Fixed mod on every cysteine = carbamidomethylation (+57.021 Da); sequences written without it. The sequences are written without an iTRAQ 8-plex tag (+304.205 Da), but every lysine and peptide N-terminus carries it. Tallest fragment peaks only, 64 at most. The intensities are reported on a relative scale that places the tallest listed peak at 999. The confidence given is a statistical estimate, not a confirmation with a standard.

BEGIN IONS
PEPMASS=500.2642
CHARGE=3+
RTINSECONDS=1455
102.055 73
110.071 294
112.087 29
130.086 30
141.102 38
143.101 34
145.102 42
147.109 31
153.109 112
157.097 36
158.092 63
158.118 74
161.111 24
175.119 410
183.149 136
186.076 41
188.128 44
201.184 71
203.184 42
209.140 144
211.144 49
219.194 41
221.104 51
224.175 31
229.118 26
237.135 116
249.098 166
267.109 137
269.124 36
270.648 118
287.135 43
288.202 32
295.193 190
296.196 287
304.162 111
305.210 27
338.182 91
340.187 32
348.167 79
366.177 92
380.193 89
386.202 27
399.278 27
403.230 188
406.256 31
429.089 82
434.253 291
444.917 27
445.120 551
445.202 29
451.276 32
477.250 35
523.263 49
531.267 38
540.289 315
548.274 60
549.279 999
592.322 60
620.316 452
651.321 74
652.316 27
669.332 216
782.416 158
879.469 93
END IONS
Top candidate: EDAPLEHVER
Confidence: 0.99
Formula: C57[13C]7H103N18[15N]O22
Monoisotopic mass: 1497.7730 Da
Protein: Calsenilin (Kcnip3, Q9JM47)
Protein positions: 208-217
Neutral mass: 1497.771 Da
Order not shown by the fragments: none
Matched peaks:
- 549.279: b2
- 620.316: b3
- 175.119: y1
- 540.289: y4
- 110.071: imm H
- 434.253: b1
- 669.332: y5
- 403.230: y3
- 249.098: internal-EH-H2O
- 782.416: y6
- 209.140: internal-HV-CO
- 267.109: internal-EH
- 183.149: internal-PL-CO
- 270.648: y4++
- 237.135: internal-HV
- 304.162: y2
- 879.469: y7
- 366.177: internal-EHV
- 380.193: internal-LEH
- 348.167: internal-EHV-H2O
- 651.321: y5-H2O
- 102.055: imm E
- 158.092: y1-NH3
- 592.322: a3
- 211.144: internal-PL
- 523.263: y4-NH3
- 287.135: y2-NH3
- 531.267: b2-H2O
- 477.250: internal-PLEH
- 340.187: internal-PLE
- 406.256: a1
- 112.087: imm R-NH3
- 652.316: y5-H2O iso1
- 386.202: y3-NH3
- 305.210: tag ion
- 229.118: internal-VE

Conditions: This one is from Rattus rattus. The sample: material: INS-1E insulinoma cells; strain: INS-1E. Proteolysis was carried out with trypsin. Mass spectrometer: LTQ Orbitrap Velos. Fragmentation method: HCD.